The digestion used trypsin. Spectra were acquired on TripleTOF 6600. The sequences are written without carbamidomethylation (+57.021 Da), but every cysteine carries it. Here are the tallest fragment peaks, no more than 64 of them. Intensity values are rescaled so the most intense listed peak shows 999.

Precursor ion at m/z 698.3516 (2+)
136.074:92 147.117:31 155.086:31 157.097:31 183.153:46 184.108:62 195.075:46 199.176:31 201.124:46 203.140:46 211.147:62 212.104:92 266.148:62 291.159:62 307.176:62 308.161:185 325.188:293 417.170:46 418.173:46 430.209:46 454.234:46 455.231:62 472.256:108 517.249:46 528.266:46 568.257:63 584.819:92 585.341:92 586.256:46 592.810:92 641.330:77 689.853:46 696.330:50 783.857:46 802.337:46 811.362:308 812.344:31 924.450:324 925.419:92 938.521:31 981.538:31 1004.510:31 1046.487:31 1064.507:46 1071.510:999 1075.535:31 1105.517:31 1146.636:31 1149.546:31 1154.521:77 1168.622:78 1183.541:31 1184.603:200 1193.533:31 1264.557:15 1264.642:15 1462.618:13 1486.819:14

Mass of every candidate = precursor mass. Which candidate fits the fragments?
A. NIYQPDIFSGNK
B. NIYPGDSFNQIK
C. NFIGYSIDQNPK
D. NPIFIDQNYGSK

NPIFIDQNYGSK (D). Matching the b and y ions to the spectrum gives 1 for A, 1 for B, 1 for C and 13 for D.

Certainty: near certain, 99%
Matched peaks: 136.074 Imm-Y; 184.108 a2; 195.075 b2-NH3; 211.147 internal-PI; 212.104 b2; 307.176 b3-H2O; 308.161 b3-NH3; 325.188 b3; 454.234 y4; 455.231 b4-NH3; 472.256 b4; 585.341 b5; 592.810 y10++; 641.330 y11++; 696.330 y6; 811.362 y7; 924.450 y8; 1071.510 y9; 1105.517 b9; 1184.603 y10; 1264.642 y11-NH3